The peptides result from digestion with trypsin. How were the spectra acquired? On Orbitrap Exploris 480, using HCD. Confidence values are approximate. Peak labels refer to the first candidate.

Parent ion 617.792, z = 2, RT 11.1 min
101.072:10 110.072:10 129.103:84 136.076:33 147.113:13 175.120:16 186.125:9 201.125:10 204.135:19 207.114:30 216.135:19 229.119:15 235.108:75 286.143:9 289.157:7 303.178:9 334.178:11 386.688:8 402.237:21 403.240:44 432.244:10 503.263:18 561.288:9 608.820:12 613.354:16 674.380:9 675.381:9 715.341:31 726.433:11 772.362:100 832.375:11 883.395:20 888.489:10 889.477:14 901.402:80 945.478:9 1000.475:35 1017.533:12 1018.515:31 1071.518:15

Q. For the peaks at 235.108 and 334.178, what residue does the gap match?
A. Spacing 99.070 -> valine (V), residue mass 99.068.

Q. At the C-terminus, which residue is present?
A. Arginine, symbol R.

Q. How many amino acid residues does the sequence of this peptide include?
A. Number of residues: 11.

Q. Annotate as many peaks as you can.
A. 101.072 [Q immonium]; 136.076 [Y immonium]; 175.120 [y1+]; 201.125 [internal VE-CO]; 207.114 [a2+]; 229.119 [internal VE]; 235.108 [b2+]; 286.143 [internal VEG]; 303.178 [y2+]; 334.178 [b3+]; 386.688 [y7++]; 503.263 [y4+]; 715.341 [y6+]; 772.362 [y7+]; 883.395 [y8-H2O+]; 901.402 [y8+]; 1000.475 [y9+]; 1071.518 [y10+]

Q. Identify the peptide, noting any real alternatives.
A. YAVEGPDAEQR - secure, 99%

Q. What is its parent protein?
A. ATP-dependent RNA helicase CshA (DEACI_0370, A0A8S0Y3W4), residues 427 to 437.

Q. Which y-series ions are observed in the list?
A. y1, y2, y4, y6, y7, y8, y9 and y10.

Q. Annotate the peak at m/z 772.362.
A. The identity of the m/z 772.362 peak is y7+: the last 7 residues (GPDAEQR), charge 1+.